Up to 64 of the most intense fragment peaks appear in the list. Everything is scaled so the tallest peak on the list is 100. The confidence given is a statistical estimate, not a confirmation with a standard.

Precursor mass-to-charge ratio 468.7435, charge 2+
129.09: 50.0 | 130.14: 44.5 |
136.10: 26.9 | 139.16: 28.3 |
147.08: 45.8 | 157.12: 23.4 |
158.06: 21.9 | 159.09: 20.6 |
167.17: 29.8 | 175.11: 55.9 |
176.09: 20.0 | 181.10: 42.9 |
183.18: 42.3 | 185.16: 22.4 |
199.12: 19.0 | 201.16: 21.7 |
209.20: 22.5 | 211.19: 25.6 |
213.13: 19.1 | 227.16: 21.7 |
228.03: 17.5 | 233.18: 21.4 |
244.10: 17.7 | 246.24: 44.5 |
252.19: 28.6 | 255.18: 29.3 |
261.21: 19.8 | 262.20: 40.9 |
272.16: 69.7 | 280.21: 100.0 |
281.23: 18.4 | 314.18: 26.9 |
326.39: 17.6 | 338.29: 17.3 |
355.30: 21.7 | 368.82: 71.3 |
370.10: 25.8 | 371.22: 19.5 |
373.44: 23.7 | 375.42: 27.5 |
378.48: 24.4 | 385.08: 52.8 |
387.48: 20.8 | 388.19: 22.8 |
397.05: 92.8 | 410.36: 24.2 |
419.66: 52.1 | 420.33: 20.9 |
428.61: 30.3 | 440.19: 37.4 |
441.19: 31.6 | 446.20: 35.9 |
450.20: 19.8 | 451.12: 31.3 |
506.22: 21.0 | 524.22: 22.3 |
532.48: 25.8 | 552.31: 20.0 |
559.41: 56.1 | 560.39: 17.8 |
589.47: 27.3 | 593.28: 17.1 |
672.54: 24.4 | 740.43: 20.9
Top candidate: S(ph)PILAEVK
Assignment confidence: 0.99
Alternative assignments: none found
PTMs: phosphorylation on S1
Molecular formula: C39H70N9O15P
Calculated monoisotopic mass: 935.4729 Da
Protein match: Voltage-gated delayed rectifier potassium channel KCNH1 (Kcnh1, Q60603)
Taxon: Mus musculus
Residues the ladder does not order: S1-P2
Peak identities:
129.09	y1-18
147.08	y1
167.17	b2-98
246.24	y2
280.21	b3-98 or y5^2
375.42	y3
419.66	precursor-98^2
446.20	y4
559.41	y5
560.39	y5+i
593.28	b6-98
672.54	y6

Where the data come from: Sample from Mus musculus. MS instrument: Orbitrap Fusion Lumos. Fragments were measured at unit resolution, so match them within 0.5 m/z.